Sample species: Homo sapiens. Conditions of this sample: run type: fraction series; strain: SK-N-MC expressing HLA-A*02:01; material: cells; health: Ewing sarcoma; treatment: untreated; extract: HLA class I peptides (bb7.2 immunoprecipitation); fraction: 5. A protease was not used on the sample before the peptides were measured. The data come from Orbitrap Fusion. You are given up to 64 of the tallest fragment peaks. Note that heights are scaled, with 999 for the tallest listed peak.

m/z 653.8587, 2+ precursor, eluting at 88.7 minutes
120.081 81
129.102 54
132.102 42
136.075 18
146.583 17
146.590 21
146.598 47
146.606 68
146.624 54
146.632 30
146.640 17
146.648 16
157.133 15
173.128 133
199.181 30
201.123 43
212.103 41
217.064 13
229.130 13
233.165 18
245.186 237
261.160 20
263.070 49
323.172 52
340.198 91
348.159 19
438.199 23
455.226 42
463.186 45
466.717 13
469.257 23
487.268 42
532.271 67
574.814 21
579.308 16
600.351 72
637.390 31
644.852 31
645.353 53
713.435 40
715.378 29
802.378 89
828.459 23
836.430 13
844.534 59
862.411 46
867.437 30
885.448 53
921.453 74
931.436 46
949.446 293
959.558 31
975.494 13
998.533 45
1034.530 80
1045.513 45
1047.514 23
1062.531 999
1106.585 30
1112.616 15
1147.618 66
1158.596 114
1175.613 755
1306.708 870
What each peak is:
- 132.10: y1
- 245.19: y2
- 844.53: y7
- 959.56: y8
- 1106.59: y9
- 201.12: b2
- 348.16: b3
- 463.19: b4
- 802.38: b7
- 949.45: b8
- 1062.53: b9
- 1175.61: b10
- 885.45: b8-CH4SO
- 931.44: b8-H2O
- 466.72: b8-NH3^2
- 998.53: b9-CH4SO
- 1045.51: b9-NH3
- 1158.60: b10-NH3
- 579.31: b10-H2O^2
- 173.13: a2
- 921.45: a8
- 1034.53: a9
- 1147.62: a10
- 644.85: parent-H2O^2
- 1306.71: parent
- 212.10: internal PN
- 233.17: internal FL-CO
- 261.16: internal FL
- 263.07: internal M(ox)D
- 340.20: internal PNK
- 455.23: internal DPNK
- 487.27: internal PNKF
- 600.35: internal PNKFL
- 713.44: internal PNKFLL
- 120.08: immonium F
Top hit: SLM(ox)DPNKFLLL, 99%
Mods: oxidation on M3
Molecular formula: C60H99N13O17S
Precursor mass error: +2.0 ppm
Intensity explained: 84%
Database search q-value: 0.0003
Source protein: E3 ubiquitin-protein ligase UBR1 (UBR1, Q8IWV7)
Taxon: Homo sapiens
Observed mass: 1305.703 Da
Residues the ladder does not order: S1-L2, P5-K7